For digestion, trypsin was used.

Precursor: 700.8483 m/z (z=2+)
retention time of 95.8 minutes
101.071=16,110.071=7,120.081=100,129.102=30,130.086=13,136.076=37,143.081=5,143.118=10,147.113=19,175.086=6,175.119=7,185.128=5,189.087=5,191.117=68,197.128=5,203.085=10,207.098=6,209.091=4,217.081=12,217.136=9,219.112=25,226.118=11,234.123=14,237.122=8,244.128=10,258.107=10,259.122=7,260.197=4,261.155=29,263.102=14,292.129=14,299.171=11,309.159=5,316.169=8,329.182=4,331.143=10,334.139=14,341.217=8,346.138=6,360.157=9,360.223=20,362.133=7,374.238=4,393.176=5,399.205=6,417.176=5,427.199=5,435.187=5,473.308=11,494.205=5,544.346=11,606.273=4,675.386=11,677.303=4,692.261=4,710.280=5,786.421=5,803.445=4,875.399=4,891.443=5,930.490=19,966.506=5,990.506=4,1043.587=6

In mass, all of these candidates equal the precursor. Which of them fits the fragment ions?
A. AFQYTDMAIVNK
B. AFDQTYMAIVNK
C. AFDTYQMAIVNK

Candidate C: AFDTYQMAIVNK.

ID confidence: almost certain, 99%
Peak annotations:
101.071 immonium Q
120.081 immonium F
129.102 y(1)-H2O
130.086 y(1)-NH3
136.076 immonium Y
147.113 y(1)
185.128 AI internal
189.087 DT-CO internal
191.117 a(2)
203.085 MA internal
217.081 DT internal
219.112 b(2)
244.128 y(2)-NH3
261.155 y(2)
263.102 FD internal
292.129 YQ internal
316.169 MAI internal
331.143 QMA internal
334.139 b(3)
360.223 y(3)
393.176 TYQ internal
417.176 b(4)-H2O
435.187 b(4)
473.308 y(4)
494.205 YQMA internal
544.346 y(5)
675.386 y(6)
786.421 y(7)-NH3
803.445 y(7)
966.506 y(8)